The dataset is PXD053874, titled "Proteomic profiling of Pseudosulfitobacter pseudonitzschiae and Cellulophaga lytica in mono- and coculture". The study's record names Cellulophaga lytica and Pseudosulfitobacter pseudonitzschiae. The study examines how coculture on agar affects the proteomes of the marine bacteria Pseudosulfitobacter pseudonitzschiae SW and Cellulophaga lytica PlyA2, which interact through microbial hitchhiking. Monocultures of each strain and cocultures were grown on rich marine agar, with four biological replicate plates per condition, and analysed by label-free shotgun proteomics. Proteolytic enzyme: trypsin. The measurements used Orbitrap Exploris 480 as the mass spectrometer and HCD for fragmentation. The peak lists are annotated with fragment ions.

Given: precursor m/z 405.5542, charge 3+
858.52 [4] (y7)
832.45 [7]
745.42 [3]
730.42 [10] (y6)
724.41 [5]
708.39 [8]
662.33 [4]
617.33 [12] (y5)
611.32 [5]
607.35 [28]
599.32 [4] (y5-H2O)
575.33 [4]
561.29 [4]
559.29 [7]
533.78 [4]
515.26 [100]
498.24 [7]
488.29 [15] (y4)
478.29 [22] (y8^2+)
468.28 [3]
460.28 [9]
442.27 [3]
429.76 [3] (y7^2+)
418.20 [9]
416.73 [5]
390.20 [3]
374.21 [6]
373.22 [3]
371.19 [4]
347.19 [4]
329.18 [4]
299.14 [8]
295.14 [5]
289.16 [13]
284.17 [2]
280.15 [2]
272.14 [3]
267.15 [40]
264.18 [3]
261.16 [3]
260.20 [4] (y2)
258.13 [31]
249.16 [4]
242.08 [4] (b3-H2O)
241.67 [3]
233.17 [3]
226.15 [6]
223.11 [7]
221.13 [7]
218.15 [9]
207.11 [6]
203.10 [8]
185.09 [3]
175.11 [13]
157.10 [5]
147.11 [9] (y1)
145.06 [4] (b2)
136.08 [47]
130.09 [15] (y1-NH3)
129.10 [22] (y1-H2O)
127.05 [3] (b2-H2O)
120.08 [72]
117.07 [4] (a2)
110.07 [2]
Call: GSDPKIEPMLK
Match confidence: very strong, 99%
Alternatives: none
Monoisotopic mass: 1213.6377 Da; Precursor error: +2.6 ppm; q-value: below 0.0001; Protein: Dipeptidyl carboxypeptidase (Celly_2846, F0RBL3); Position in protein: 692-702; Species: Cellulophaga lytica; Neutral mass: 1213.641 Da; Order not shown by the fragments: G1-S2, P8-M9